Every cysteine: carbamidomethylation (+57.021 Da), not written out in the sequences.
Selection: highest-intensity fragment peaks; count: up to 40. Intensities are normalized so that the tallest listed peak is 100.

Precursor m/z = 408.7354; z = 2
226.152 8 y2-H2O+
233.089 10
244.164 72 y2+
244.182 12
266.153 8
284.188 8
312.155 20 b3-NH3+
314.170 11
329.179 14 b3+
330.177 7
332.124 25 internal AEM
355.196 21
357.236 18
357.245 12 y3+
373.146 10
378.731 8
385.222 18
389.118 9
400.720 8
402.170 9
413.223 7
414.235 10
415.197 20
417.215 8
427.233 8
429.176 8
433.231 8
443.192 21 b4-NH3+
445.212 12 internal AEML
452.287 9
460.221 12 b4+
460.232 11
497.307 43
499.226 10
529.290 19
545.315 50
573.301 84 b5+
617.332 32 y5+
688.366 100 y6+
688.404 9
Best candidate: KAEMLPK
Est. probability: 95%
Runners-up: none found
Mass error: -1.5 ppm
Explained intensity: 52%
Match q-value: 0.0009
Neutral mass: 815.456 Da
Order taken from the database: P6-K7

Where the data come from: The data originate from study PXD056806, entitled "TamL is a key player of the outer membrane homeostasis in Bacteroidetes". The sample comes from Flavobacterium johnsoniae. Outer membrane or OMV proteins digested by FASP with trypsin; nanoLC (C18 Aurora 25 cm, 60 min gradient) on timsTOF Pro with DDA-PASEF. Sample details: medium: CYE medium. The digestion used trypsin. Acquisition was done on timsTOF Pro.